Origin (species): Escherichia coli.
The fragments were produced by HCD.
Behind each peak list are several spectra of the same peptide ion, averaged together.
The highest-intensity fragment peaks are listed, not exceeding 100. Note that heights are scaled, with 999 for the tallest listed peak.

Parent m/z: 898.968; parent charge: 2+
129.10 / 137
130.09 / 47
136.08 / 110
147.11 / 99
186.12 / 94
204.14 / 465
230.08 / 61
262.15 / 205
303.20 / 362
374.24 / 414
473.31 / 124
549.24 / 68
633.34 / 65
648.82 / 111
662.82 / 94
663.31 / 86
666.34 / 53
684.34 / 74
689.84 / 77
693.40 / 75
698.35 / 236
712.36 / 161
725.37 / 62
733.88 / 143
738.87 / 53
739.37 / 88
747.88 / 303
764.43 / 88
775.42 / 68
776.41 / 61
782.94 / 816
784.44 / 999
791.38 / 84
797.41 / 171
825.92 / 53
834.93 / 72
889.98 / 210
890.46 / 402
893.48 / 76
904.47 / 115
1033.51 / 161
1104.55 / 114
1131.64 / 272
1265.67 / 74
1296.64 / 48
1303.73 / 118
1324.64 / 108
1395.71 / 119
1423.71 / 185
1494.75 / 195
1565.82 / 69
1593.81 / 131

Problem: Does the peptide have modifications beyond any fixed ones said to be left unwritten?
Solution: None to report.

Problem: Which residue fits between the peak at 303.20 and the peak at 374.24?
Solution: gap=71.04; residue=alanine (A); residue mass=71.04

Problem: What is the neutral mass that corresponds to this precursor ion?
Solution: (m/z − 1.00728) × 2 = 1795.921 Da.

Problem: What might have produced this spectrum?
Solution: NDYRNKIEAGYVAVGK
How sure: very high

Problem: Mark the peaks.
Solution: 147.11 [y1 +K], 204.14 [y2 +G], 303.20 [y3 +V], 374.24 [y4 +A], 473.31 [y5 +V], 693.40 [y7 +GY], 764.43 [y8 +A], 893.48 [y9 +E], 784.44 [y14²⁺], 230.08 [b2 +ND], 549.24 [b4 +YR], 791.38 [b6 +NK], 904.47 [b7 +I], 1033.51 [b8 +E], 1104.55 [b9 +A], 1324.64 [b11 +GY], 662.82 [b11²⁺], 1423.71 [b12 +V], 712.36 [b12²⁺], 1494.75 [b13 +A], 747.88 [b13²⁺], 1593.81 [b14 +V], 797.41 [b14²⁺], 825.92 [b15²⁺ +G], 129.10 [y1-H2O], 130.09 [y1-NH3], 186.12 [y2-H2O], 738.87 [b13-H2O²⁺], 739.37 [b13-NH3²⁺], 1296.64 [a11], 1395.71 [a12], 1565.82 [a14], 889.98 [precursor-H2O²⁺], 890.46 [precursor-NH3²⁺], 136.08 [Y immonium]

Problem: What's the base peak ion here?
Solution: The annotation at m/z 784.44 is y14²⁺, which stands for the last 14 residues (YRNKIEAGYVAVGK), charge 2+.